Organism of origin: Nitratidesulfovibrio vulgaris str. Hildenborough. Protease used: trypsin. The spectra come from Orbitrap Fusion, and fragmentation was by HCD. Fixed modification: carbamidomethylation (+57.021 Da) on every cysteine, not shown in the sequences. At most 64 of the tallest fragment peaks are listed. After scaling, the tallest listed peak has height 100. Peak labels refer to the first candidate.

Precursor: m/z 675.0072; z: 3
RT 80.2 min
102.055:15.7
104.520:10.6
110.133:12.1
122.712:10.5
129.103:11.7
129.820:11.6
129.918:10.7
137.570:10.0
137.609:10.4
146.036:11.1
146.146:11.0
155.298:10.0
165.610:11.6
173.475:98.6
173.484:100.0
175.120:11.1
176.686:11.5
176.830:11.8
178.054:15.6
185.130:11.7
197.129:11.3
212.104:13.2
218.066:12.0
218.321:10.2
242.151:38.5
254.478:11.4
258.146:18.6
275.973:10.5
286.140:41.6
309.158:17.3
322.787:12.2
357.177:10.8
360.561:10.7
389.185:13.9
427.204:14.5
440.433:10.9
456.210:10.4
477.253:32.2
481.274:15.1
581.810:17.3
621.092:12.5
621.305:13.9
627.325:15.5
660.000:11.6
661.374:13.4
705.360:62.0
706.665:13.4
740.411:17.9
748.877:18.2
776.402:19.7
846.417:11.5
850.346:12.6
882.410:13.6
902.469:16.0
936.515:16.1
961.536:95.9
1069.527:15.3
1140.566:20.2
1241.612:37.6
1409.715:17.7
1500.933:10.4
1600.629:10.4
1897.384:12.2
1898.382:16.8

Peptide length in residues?
Peptide length = 20 residues.

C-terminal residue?
Arginine, R.

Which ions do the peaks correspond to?
y1 +R 175.120; y3 +HD 427.204; y5 +TV 627.325; y6 +L 740.411; y10 1140.566; y11 +T 1241.612; y11^2 621.305; y13 +PA 1409.715; y13^2 705.360; y14^2 +S 748.877; b3 +DGL 286.140; b4 +A 357.177; b12 1069.527; a3 258.146; internal GLA 242.151; internal PATAD 456.210

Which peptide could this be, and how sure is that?
DGLAGISPATADDVLTVHDR
Match probability: 0.99

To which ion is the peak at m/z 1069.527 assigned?
The signal at m/z 1069.527 is annotated b12: the first 12 residues (DGLAGISPATAD), charge 1+.

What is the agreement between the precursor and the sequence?
By calculation the m/z is 675.0079, which means an error of -1.0 ppm.

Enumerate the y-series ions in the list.
y1, y3, y5, y6, y10, y11, y13 and y14.